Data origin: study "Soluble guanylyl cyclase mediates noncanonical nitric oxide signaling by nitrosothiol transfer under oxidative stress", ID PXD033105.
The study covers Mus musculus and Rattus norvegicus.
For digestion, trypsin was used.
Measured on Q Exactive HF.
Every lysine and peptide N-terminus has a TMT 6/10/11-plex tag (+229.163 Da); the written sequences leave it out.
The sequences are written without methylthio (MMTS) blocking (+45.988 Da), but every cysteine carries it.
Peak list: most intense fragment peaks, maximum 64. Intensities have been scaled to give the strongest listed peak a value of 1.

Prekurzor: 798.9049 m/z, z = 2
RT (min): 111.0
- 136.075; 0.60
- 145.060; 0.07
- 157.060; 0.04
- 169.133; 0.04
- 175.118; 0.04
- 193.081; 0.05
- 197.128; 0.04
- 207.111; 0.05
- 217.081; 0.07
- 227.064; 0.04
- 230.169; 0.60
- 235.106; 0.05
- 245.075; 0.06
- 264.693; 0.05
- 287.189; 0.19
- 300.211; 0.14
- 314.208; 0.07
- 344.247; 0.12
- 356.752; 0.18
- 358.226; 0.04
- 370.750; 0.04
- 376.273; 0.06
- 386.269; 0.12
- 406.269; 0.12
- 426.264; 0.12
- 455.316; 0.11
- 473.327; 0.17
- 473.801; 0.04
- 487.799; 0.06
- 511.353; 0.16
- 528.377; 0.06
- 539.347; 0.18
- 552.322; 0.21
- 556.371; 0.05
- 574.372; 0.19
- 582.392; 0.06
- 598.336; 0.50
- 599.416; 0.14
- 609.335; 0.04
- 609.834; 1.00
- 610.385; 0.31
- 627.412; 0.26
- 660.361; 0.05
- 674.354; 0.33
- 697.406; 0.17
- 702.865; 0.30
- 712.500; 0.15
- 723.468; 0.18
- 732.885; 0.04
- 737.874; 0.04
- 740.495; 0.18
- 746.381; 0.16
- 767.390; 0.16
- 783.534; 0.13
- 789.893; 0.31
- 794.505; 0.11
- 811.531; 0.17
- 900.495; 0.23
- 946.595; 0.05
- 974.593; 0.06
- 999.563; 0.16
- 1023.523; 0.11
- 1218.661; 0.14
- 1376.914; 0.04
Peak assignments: 193.08 y2 +SS | 386.27 b1 +R | 556.37 b3 +GI | 627.41 b4 +A | 740.50 b5 +I | 811.53 b6 +A | 406.27 b6++ | 974.59 b7 +Y | 487.80 b7++ | 552.32 b8++ +E | 1218.66 b9 +D | 609.83 b9++ | 674.35 b10++ +E | 702.87 b11++ +G | 746.38 b12++ +S | 426.26 b2-NH3 | 539.35 b3-NH3 | 610.39 b4-NH3 | 723.47 b5-NH3 | 794.51 b6-NH3 | 737.87 b12-NH3++ | 528.38 a3 | 599.42 a4 | 712.50 a5 | 783.53 a6 | 946.60 a7 | 789.89 prec-H2O++ | 145.06 GS internal | 207.11 AY-CO internal | 217.08 ED-CO internal | 227.06 ED-H2O internal | 235.11 AY internal | 245.08 ED internal | 136.08 immonium Y | 230.17 whole tag
Putative peptide: RGIAIAYEDEGSS (99%)
Formula: C65[13C]4H110N17[15N]O25; Bonds covered: 11 of 12; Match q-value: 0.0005; Precursor neutral mass: 1595.795 Da; Stretches of unproven order: G2-I3